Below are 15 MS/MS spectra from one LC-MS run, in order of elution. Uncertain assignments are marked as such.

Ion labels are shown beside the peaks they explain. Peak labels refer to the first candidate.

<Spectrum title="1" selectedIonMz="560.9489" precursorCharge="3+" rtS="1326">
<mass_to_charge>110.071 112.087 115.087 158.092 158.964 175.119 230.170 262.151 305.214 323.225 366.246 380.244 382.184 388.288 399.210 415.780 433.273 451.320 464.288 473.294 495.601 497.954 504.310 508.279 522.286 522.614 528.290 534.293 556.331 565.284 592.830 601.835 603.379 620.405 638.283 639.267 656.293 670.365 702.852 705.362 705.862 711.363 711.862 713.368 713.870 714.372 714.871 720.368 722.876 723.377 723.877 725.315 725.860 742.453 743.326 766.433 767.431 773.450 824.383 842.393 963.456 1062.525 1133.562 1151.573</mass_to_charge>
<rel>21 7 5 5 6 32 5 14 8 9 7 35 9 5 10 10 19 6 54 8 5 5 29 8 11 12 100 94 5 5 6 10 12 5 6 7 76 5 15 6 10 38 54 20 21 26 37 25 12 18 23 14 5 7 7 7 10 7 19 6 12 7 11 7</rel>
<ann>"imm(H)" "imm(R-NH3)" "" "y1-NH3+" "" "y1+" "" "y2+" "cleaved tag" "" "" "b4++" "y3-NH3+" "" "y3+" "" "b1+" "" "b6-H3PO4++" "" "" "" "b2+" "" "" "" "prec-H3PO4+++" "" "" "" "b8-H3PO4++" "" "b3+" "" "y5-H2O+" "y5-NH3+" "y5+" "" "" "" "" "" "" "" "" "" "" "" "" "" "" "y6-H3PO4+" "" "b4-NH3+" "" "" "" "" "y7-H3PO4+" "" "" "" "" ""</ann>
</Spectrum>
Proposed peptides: {"[+304.2071]-QAVRVS[+79.9663]PC[+57.0215]HSR": "secure, 99%"}
PTMs: a TMTpro tag on the N-terminus, phosphorylation on S6 and carbamidomethylation on C8 | Share of listed intensity explained: 45% | Bond coverage: 8 of 10 | Taxon: Homo sapiens | Precursor neutral mass: 1679.825 Da

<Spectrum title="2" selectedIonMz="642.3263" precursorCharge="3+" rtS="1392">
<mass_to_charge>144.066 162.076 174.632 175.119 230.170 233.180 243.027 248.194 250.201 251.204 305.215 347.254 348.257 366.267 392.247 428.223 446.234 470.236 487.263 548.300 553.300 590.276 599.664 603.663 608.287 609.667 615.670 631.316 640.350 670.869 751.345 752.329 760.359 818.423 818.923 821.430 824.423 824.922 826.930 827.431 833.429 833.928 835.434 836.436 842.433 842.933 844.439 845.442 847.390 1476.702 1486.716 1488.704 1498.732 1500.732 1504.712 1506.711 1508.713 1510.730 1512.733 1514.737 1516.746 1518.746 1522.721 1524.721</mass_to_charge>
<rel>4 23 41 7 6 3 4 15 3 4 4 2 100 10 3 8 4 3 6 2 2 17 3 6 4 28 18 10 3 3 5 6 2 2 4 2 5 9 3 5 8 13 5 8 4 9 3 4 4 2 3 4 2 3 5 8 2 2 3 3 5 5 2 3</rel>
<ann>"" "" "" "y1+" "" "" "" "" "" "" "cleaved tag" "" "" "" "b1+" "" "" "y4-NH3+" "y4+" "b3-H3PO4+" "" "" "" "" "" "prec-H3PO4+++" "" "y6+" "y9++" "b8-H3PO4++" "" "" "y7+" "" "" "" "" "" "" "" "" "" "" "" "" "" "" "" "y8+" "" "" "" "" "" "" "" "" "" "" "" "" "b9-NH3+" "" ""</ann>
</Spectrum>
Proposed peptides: {"[+304.2071]-SSS[+79.9663]K[+304.2071]SEGSPSQR": "uncertain, 50%", "[+304.2071]-SS[+79.9663]SK[+304.2071]SEGSPSQR": "uncertain, 45%"}
The site of the modification is ambiguous.
Taxon: Homo sapiens | Precursor neutral mass: 1923.957 Da

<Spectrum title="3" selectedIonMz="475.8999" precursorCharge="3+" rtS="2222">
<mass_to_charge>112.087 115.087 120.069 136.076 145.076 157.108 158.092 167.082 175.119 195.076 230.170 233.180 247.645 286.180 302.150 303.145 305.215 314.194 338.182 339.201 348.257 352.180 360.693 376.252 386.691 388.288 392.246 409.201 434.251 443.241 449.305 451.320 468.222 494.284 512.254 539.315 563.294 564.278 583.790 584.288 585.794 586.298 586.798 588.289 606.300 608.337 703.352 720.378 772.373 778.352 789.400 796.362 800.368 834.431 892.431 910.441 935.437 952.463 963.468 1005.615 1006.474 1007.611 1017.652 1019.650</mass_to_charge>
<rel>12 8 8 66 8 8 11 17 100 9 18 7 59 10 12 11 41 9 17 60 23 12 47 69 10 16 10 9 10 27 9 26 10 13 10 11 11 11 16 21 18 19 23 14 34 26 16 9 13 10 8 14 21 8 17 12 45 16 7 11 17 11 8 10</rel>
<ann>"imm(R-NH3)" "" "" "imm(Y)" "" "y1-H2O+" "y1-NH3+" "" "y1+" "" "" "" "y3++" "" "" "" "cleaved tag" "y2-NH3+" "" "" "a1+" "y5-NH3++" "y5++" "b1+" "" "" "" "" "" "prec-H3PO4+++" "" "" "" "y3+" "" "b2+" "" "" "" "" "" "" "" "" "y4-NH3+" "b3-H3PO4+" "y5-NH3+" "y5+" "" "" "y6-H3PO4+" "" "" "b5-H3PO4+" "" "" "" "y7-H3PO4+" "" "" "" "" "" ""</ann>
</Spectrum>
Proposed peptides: {"[+304.2071]-AYS[+79.9663]PEYRR": "secure, 99%"}
PTMs: a TMTpro tag on the N-terminus and phosphorylation on S3 | Share of listed intensity explained: 50% | Bond coverage: 5 of 7 | Taxon: Homo sapiens | Precursor neutral mass: 1424.678 Da

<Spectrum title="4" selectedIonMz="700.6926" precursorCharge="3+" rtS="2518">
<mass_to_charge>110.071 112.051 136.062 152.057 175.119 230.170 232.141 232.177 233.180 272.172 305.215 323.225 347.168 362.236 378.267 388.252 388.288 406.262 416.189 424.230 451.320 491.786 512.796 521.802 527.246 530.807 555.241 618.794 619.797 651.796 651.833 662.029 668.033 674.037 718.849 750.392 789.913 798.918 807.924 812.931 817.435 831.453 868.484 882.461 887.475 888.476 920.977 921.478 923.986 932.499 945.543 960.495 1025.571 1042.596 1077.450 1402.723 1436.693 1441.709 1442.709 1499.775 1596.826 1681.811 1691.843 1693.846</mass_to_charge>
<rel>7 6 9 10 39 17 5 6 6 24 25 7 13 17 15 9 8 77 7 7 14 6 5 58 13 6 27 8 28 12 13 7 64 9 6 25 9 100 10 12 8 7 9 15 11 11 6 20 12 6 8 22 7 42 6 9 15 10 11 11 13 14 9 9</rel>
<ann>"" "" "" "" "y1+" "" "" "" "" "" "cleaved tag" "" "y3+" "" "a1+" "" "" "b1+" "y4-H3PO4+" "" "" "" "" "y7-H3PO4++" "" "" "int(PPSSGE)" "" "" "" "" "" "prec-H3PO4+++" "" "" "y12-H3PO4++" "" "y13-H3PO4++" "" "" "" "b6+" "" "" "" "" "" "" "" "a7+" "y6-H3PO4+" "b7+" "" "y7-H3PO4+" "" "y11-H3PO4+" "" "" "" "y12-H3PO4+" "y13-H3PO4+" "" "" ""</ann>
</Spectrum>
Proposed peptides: {"[+304.2071]-TPPSSGEPPK[+304.2071]S[+79.9663]GDR": "secure, 99%"}
PTMs: a TMTpro tag on the N-terminus, a TMTpro tag on K10 and phosphorylation on S11 | Share of listed intensity explained: 55% | Bond coverage: 5 of 13 | Taxon: Homo sapiens | Precursor neutral mass: 2099.056 Da

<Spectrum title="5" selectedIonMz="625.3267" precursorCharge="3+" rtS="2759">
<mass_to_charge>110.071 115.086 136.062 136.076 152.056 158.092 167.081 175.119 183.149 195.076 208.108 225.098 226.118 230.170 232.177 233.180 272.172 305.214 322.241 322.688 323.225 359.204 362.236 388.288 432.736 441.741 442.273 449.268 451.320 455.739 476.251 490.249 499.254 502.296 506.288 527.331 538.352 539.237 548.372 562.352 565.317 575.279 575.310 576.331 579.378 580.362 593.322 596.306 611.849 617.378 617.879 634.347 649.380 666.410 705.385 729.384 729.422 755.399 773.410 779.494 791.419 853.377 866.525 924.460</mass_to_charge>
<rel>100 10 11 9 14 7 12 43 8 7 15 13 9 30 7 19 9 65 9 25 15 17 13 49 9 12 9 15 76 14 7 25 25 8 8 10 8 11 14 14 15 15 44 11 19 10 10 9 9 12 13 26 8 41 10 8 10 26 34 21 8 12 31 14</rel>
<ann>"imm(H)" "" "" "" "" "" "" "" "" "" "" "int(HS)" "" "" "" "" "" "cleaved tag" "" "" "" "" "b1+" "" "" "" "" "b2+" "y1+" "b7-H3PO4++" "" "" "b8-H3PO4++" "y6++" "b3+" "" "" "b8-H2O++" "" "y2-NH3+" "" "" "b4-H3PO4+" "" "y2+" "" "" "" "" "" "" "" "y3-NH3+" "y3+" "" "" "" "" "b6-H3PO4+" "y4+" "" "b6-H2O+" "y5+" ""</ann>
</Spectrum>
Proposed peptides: {"[+304.2071]-GSGS[+79.9663]PTHSLSQK[+304.2071]": "favoured, 80%", "[+304.2071]-GSGSPT[+79.9663]HSLSQK[+304.2071]": "outside chance, 15%"}
The site of the modification is ambiguous.
Taxon: Homo sapiens | Precursor neutral mass: 1872.958 Da

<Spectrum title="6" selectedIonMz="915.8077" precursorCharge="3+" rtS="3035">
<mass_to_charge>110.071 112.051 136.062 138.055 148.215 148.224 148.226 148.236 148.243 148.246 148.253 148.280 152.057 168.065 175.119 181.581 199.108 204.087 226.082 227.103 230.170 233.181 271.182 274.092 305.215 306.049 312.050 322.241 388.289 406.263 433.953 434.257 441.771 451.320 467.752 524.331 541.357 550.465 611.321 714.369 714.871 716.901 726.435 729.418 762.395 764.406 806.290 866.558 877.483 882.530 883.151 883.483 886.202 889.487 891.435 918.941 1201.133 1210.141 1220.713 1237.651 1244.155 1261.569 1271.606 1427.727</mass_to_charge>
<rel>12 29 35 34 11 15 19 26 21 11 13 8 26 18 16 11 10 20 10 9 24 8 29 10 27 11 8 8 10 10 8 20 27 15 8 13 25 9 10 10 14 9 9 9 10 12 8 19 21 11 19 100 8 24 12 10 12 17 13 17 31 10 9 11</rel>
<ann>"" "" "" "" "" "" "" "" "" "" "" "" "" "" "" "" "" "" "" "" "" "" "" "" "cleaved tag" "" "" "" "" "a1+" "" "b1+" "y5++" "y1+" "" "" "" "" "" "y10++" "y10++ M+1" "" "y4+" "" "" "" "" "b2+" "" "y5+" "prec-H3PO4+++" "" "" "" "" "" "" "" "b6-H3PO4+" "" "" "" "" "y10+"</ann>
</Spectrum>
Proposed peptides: {"[+304.2071]-EK[+304.2071]VAS[+79.9663]DTEEADRTSSK[+304.2071]": "probable, 90%"}
PTMs: a TMTpro tag on the N-terminus, a TMTpro tag on K2, phosphorylation on S5 and a TMTpro tag on K16 | Share of listed intensity explained: 19% | Bond coverage: 6 of 15 | Taxon: Homo sapiens | Precursor neutral mass: 2744.401 Da

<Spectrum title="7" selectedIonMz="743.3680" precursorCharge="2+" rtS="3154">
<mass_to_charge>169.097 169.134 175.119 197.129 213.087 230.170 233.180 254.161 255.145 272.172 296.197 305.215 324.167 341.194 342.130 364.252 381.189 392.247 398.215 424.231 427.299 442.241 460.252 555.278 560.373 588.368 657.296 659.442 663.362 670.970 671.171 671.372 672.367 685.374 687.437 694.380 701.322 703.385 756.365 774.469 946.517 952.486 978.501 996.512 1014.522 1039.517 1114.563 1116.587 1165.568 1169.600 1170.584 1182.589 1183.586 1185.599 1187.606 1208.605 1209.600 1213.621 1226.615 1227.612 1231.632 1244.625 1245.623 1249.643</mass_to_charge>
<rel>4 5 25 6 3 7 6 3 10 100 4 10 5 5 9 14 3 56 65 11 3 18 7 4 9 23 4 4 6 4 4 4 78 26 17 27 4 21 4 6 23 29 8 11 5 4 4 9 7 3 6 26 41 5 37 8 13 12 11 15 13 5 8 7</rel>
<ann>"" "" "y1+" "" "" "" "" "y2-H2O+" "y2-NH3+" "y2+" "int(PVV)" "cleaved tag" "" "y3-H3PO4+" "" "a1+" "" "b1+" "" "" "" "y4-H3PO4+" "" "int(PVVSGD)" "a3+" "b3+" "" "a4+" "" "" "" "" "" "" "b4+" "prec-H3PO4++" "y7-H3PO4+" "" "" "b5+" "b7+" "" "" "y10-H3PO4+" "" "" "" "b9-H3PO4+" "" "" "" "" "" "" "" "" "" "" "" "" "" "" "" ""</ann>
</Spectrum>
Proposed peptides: {"[+304.2071]-SPVVSGDTS[+79.9663]PR": "secure, 98%"}
PTMs: a TMTpro tag on the N-terminus and phosphorylation on S9 | Share of listed intensity explained: 41% | Bond coverage: 7 of 10 | Taxon: Homo sapiens | Precursor neutral mass: 1484.721 Da

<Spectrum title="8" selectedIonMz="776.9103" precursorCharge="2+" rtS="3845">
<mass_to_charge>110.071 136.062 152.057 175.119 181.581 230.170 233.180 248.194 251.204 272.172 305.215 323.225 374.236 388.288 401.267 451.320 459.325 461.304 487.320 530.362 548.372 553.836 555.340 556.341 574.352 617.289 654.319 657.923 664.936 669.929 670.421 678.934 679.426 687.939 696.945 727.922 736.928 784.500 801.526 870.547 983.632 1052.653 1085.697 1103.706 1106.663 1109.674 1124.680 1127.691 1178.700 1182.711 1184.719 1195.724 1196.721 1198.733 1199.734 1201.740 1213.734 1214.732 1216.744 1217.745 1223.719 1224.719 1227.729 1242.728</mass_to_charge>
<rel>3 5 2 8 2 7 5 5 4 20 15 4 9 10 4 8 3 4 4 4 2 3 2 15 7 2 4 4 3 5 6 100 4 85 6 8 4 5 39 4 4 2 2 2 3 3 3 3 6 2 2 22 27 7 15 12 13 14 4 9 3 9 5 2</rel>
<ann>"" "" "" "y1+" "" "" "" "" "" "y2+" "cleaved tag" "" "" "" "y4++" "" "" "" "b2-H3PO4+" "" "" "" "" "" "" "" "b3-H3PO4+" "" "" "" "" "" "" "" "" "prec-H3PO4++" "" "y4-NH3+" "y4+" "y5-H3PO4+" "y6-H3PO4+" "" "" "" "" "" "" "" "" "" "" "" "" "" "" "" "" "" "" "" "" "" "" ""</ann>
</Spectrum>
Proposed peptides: {"[+304.2071]-S[+79.9663]LS[+79.9663]PK[+304.2071]PR": "secure, 99%"}
PTMs: a TMTpro tag on the N-terminus, phosphorylation on S1, phosphorylation on S3 and a TMTpro tag on K5 | Share of listed intensity explained: 19% | Bond coverage: 3 of 6 | Taxon: Homo sapiens | Precursor neutral mass: 1551.806 Da

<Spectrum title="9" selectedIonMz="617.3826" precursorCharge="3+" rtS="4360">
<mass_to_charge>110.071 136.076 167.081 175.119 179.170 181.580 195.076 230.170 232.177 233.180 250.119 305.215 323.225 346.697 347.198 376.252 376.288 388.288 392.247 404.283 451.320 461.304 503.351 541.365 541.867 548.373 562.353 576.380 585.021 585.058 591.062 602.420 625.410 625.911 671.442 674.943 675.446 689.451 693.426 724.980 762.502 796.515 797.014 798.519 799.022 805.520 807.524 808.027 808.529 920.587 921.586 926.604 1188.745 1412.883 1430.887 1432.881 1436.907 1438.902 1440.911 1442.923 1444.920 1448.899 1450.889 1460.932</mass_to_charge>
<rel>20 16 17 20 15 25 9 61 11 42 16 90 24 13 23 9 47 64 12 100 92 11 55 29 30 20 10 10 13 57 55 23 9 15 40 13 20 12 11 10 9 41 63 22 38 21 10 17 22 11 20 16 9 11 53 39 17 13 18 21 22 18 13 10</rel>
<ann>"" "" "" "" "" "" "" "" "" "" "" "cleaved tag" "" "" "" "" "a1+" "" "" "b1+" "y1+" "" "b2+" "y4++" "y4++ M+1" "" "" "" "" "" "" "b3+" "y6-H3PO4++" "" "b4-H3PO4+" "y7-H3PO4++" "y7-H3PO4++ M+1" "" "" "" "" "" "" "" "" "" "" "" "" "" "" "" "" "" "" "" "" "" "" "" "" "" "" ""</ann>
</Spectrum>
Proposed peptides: {"[+304.2071]-VVVS[+79.9663]PTK[+304.2071]K[+304.2071]": "secure, 98%"}
PTMs: a TMTpro tag on the N-terminus, phosphorylation on S4, a TMTpro tag on K7 and a TMTpro tag on K8 | Share of listed intensity explained: 32% | Bond coverage: 5 of 7 | Taxon: Homo sapiens | Precursor neutral mass: 1849.126 Da

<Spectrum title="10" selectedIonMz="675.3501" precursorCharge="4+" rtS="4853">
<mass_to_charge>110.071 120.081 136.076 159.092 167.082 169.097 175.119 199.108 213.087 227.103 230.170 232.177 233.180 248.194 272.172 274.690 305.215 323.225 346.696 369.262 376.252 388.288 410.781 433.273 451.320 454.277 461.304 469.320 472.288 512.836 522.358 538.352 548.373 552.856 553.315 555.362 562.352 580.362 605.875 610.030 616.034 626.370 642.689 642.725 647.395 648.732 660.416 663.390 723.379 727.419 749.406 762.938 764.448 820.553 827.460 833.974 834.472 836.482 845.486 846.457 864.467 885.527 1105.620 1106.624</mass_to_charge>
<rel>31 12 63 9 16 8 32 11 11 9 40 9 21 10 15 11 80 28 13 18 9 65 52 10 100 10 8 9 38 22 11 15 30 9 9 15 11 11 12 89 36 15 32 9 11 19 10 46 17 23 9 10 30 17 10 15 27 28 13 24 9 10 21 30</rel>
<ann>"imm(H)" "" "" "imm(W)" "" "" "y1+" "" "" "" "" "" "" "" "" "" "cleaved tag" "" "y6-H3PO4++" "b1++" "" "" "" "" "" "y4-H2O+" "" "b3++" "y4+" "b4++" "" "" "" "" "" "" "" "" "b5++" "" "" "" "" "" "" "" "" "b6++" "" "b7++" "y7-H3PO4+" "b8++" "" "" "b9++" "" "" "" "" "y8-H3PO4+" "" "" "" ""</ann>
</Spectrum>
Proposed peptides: {"[+304.2071]-K[+304.2071]LSSWDQAETPGHT[+79.9663]PSLR": "secure, 98%"}
PTMs: a TMTpro tag on the N-terminus, a TMTpro tag on K1 and phosphorylation on T14 | Share of listed intensity explained: 27% | Bond coverage: 10 of 17 | Taxon: Homo sapiens | Precursor neutral mass: 2697.371 Da

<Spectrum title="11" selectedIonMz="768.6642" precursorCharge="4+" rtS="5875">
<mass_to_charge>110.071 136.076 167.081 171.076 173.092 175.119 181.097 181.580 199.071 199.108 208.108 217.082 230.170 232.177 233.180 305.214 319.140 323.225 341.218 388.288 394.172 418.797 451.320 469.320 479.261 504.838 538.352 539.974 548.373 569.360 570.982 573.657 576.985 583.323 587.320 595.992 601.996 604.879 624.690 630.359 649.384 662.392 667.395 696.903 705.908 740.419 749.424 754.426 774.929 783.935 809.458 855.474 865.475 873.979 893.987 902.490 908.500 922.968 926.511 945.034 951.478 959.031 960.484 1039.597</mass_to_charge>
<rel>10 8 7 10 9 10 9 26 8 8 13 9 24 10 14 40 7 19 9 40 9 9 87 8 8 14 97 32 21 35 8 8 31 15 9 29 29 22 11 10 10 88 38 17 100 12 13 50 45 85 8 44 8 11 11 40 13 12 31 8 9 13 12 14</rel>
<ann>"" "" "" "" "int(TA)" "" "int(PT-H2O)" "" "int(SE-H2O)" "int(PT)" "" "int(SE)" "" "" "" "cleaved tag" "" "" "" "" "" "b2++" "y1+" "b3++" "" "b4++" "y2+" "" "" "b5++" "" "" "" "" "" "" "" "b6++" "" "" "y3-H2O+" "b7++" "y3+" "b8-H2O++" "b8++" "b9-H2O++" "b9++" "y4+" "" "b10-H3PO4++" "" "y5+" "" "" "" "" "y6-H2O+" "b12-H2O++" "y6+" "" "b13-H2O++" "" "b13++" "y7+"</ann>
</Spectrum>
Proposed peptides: {"[+304.2071]-K[+304.2071]VTAEADSSS[+79.9663]PTGILATSESK[+304.2071]": "favoured, 70%", "[+304.2071]-K[+304.2071]VTAEADS[+79.9663]SSPTGILATSESK[+304.2071]": "outside chance, 15%", "[+304.2071]-K[+304.2071]VTAEADSS[+79.9663]SPTGILATSESK[+304.2071]": "outside chance, 10%"}
The site of the modification is ambiguous.
Taxon: Homo sapiens | Precursor neutral mass: 3070.628 Da

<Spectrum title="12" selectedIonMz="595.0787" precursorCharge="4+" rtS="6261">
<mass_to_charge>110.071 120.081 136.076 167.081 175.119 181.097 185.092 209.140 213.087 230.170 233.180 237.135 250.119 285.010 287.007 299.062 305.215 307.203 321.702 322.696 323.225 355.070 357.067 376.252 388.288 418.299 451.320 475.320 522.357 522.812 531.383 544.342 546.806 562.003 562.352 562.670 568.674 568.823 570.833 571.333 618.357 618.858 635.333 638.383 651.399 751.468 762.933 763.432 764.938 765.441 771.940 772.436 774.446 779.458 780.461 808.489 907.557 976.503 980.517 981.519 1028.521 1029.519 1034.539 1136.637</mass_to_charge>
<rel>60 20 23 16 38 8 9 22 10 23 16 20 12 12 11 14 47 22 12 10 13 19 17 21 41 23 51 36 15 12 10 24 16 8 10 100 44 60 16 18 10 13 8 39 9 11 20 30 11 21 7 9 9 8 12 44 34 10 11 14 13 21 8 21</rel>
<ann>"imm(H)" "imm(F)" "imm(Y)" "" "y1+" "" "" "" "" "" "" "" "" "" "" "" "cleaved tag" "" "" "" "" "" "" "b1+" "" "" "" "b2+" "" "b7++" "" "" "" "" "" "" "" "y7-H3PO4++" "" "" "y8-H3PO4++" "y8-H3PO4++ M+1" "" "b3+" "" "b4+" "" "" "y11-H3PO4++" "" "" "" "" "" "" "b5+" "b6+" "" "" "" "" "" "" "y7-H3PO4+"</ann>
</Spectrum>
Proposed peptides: {"[+304.2071]-AVYIGVHVPFSK[+304.2071]ES[+79.9663]R": "uncertain, 50%", "[+304.2071]-AVYIGVHVPFS[+79.9663]K[+304.2071]ESR": "uncertain, 45%"}
The site of the modification is ambiguous.
Taxon: Homo sapiens | Precursor neutral mass: 2376.286 Da

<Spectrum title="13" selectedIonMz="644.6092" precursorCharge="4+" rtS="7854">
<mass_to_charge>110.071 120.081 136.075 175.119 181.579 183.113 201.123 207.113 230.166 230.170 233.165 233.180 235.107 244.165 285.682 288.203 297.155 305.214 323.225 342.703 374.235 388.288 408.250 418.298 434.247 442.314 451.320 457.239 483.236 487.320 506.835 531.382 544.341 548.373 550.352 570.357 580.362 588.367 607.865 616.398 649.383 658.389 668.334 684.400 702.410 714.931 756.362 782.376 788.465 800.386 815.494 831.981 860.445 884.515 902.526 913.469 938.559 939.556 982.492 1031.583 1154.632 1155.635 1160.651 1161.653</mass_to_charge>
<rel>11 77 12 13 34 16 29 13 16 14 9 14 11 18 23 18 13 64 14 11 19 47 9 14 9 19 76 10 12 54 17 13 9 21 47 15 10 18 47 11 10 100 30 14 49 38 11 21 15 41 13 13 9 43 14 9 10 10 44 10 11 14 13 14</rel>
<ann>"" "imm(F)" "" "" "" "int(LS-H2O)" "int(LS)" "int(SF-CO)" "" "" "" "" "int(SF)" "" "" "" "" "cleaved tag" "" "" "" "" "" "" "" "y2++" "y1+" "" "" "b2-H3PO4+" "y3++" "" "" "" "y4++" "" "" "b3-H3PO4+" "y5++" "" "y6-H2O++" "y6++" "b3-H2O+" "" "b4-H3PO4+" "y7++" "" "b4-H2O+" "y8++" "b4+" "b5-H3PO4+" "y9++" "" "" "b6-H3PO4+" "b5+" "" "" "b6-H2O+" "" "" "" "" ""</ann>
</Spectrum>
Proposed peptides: {"[+304.2071]-S[+79.9663]LTNLSFLTDSEK[+304.2071]K[+304.2071]": "secure, 99%"}
PTMs: a TMTpro tag on the N-terminus, phosphorylation on S1, a TMTpro tag on K13 and a TMTpro tag on K14 | Share of listed intensity explained: 61% | Bond coverage: 10 of 13 | Taxon: Homo sapiens | Precursor neutral mass: 2574.408 Da

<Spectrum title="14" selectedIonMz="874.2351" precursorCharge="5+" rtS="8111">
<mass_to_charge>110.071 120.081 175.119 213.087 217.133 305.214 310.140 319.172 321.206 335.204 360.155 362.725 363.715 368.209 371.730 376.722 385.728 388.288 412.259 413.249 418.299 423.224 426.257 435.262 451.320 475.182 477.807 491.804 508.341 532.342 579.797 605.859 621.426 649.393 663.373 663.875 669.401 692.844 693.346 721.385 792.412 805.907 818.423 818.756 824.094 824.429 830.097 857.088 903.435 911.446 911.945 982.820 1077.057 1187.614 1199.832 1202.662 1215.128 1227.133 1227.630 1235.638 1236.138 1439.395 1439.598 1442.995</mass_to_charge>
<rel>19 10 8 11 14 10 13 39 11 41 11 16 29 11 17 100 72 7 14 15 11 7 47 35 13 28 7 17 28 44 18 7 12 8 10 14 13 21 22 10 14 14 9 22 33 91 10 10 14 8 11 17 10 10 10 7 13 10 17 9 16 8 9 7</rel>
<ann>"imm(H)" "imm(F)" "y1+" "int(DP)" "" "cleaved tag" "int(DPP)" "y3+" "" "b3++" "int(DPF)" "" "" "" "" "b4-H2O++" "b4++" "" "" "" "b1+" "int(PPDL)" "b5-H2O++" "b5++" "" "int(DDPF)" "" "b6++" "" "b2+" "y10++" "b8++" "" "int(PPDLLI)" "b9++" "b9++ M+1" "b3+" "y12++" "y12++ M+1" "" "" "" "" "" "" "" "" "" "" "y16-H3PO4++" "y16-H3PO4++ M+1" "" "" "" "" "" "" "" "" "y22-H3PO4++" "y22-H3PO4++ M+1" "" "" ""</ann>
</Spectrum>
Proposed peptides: {"[+304.2071]-INHTVILDDPFDDPPDLLIPDRS[+79.9663]PEPTREQLDSGR": "probable, 90%"}
PTMs: a TMTpro tag on the N-terminus and phosphorylation on S23 | Share of listed intensity explained: 56% | Bond coverage: 12 of 34 | Taxon: Homo sapiens | Precursor neutral mass: 4366.139 Da

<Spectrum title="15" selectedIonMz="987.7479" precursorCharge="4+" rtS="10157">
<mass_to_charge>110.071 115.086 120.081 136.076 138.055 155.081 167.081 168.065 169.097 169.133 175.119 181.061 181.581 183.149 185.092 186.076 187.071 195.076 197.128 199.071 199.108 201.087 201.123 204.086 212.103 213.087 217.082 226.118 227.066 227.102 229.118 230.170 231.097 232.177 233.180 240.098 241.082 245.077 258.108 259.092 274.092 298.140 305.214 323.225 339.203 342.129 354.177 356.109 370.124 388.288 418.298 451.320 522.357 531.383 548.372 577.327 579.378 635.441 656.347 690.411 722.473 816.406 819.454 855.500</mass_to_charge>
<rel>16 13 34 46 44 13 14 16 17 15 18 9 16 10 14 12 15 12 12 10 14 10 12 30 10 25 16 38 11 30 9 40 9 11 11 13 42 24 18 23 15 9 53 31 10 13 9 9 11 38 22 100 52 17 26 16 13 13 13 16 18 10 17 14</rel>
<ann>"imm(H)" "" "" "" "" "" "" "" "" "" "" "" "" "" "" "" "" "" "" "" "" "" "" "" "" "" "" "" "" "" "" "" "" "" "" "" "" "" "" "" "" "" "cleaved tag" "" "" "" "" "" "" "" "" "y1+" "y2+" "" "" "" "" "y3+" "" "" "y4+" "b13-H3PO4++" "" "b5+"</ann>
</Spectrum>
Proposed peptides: {"[+304.2071]-HLSNVSSTGS[+79.9663]IDM[+15.9949]VDSPQLATLADEVSASLAK[+304.2071]": "outside chance, 15%", "[+304.2071]-HLSNVSS[+79.9663]TGSIDM[+15.9949]VDSPQLATLADEVSASLAK[+304.2071]": "outside chance, 15%", "[+304.2071]-HLSNVS[+79.9663]STGSIDM[+15.9949]VDSPQLATLADEVSASLAK[+304.2071]": "outside chance, 10%", "[+304.2071]-HLSNVSSTGSIDM[+15.9949]VDS[+79.9663]PQLATLADEVSASLAK[+304.2071]": "outside chance, 10%", "something else": "uncertain, 50%"}
The site of the modification is ambiguous.
Precursor neutral mass: 3946.962 Da

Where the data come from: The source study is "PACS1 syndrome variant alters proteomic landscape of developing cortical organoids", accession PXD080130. The analysed material came from Homo sapiens. Sample conditions: material: cortical organoids. Protein cleavage by trypsin. Instrument: Orbitrap Fusion Lumos; fragmentation: HCD.